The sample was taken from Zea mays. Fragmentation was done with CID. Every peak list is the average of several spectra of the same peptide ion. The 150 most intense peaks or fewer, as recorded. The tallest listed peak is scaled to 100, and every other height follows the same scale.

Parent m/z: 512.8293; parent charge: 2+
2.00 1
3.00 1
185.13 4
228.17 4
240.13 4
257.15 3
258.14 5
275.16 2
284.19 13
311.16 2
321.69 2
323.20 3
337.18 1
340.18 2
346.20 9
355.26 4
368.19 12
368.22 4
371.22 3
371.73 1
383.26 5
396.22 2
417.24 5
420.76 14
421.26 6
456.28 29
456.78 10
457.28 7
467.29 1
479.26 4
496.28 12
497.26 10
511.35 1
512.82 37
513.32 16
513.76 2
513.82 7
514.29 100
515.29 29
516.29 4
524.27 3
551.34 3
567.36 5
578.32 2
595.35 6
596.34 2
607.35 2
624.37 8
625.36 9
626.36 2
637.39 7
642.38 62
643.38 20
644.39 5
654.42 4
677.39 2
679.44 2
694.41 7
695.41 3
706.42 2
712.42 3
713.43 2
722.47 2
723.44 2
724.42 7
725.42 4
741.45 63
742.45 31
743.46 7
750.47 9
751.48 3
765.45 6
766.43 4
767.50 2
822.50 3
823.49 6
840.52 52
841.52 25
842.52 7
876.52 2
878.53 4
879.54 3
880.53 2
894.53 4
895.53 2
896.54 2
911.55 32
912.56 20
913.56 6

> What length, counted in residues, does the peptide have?
10 residues.

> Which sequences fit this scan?
IAVVKPAAQK
Reliability: firm, 99%
Other candidates: none close

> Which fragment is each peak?
275.16 -> y2; 346.20 -> y3; 417.24 -> y4; 642.38 -> y6; 321.69 -> y6^2+; 741.45 -> y7; 371.22 -> y7^2+; 840.52 -> y8; 420.76 -> y8^2+; 911.55 -> y9; 456.28 -> y9^2+; 185.13 -> b2; 284.19 -> b3; 383.26 -> b4; 679.44 -> b7; 750.47 -> b8; 878.53 -> b9; 257.15 -> y2-H2O; 258.14 -> y2-NH3; 497.26 -> y5-NH3; 625.36 -> y6-NH3; 724.42 -> y7-NH3; 823.49 -> y8-NH3; 894.53 -> y9-NH3; 355.26 -> a4; 722.47 -> a8; 512.82 -> p^2+; 228.17 -> int(VK); 240.13 -> int(PAA); 368.19 -> int(PAAQ); 368.22 -> int(KPAA); 371.73 -> y7^2+ isotope; 421.26 -> y8^2+ isotope; 456.78 -> y9^2+ isotope; 457.28 -> y9^2+ 2nd isotope; 513.32 -> p^2+ isotope; 513.82 -> p^2+ 2nd isotope; 626.36 -> y6-NH3 isotope; 643.38 -> y6 isotope; 644.39 -> y6 2nd isotope; 725.42 -> y7-NH3 isotope; 742.45 -> y7 isotope; 743.46 -> y7 2nd isotope; 751.48 -> b8 isotope; 841.52 -> y8 isotope; 842.52 -> y8 2nd isotope; 879.54 -> b9 isotope; 880.53 -> b9 2nd isotope; 895.53 -> y9-NH3 isotope; 896.54 -> y9-NH3 2nd isotope; 912.56 -> y9 isotope; 913.56 -> y9 2nd isotope

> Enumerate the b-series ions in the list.
b2, b3, b4, b7, b8 and b9.